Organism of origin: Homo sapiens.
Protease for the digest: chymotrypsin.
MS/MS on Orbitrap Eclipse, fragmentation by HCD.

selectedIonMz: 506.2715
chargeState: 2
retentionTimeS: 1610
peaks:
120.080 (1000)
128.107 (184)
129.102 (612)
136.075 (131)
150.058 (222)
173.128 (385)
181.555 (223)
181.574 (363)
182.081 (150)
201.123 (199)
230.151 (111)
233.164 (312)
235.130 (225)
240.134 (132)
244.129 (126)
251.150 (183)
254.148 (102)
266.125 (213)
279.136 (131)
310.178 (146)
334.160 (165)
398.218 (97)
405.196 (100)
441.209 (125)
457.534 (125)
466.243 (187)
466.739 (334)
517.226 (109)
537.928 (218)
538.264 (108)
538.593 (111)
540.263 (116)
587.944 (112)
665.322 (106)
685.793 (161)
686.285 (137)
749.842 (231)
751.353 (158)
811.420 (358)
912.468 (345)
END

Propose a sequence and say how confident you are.
VTGTLETKY (confident)

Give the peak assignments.
136.075 immonium Y, 173.128 a2, 182.081 y1, 201.123 b2, 230.151 a3, 240.134 b3-H2O, 310.178 y2, 540.263 y4, 811.420 y7, 912.468 y8

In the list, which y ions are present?
y1, y2, y4, y7 and y8.

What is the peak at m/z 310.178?
Peak m/z 310.178 -> y2: the last 2 residues (KY), charge 1+.

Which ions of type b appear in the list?
b2.